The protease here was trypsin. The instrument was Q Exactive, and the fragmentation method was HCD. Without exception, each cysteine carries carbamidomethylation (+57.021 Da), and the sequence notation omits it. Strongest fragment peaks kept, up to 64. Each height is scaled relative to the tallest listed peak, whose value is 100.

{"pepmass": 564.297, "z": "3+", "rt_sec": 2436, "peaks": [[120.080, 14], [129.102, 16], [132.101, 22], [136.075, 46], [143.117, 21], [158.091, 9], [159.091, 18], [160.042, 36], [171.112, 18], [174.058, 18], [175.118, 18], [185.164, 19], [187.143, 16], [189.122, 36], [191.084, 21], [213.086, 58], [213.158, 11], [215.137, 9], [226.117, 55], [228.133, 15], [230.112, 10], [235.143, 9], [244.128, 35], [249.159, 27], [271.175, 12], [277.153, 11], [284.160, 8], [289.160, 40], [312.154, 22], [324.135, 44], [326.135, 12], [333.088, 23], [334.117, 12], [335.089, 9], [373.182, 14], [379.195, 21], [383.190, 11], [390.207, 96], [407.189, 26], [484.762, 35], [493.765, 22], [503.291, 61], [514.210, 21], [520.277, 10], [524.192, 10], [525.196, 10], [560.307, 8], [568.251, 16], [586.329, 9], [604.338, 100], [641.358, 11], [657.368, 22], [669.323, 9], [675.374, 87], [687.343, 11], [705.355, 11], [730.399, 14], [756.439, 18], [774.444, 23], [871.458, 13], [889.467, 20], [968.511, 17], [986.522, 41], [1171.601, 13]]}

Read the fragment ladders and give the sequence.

Precursor record: m/z 564.297 | charge 3+ | neutral mass 1689.869 Da.

Start at 19.018 (water plus a proton) and follow the y series from the C-terminus:
y1 175.118: +156.100 = R
y(n) 289.160: +114.042 = tentatively N, or G + G
y(n) 390.207: +101.047 = T
y(n) 503.291: +113.084 = L/I
y(n) 604.338: +101.047 = T
y(n) 675.374: +71.036 = A
y(n) 774.444: +99.070 = V
y(n) 889.467: +115.023 = D
y(n) 986.522: +97.055 = P
y(n) 1171.601: +185.079 = possibly A + N, or G + Q (order not shown)
From the last y ion to the whole peptide (MH+): 519.28 = an unread stretch

b series, reading in from the N-terminus, initial value a proton (1.007):
b(n) 244.128: +243.121 = possibly D + K, or G + W, or R + S (order not shown)
b(n) 407.189: +163.061 = Y
b(n) 520.277: +113.088 = L/I
b(n) 705.355: +185.078 = possibly A + N, or G + Q (order not shown)

Putting the steps together: [243.121 Da]YL[185.078 Da]PDVATLT[114.042 Da]R. This is not a full sequence. Read L as L or I.

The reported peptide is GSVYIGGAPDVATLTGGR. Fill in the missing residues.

243.121: GSV, 243.122 by calculation
185.078: GGA, 185.080 by calculation
114.042: GG, 114.043 by calculation
Peptide mass: 1689.869 Da (calculated).

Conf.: very high, 99%
Peaks accounted for:
  175.118 y1
  289.160 y3
  390.207 y4
  503.291 y5
  604.338 y6
  675.374 y7
  774.444 y8
  889.467 y9
  986.522 y10
  493.765 y10²⁺
  1171.601 y13
  244.128 b3
  407.189 b4
  520.277 b5
  705.355 b8
  158.091 y1-NH3
  373.182 y4-NH3
  586.329 y6-H2O
  657.368 y7-H2O
  756.439 y8-H2O
  871.458 y9-H2O
  968.511 y10-H2O
  484.762 y10-H2O²⁺
  226.117 b3-H2O
  687.343 b8-H2O
  379.195 a4
  143.117 internal-IG-CO
  171.112 internal-IG
  187.143 internal-TL-CO
  213.086 internal-PD
  215.137 internal-TL
  228.133 internal-IGG
  249.159 internal-YI-CO
  277.153 internal-YI
  312.154 internal-PDV
  383.190 internal-APDV
  136.075 Imm-Y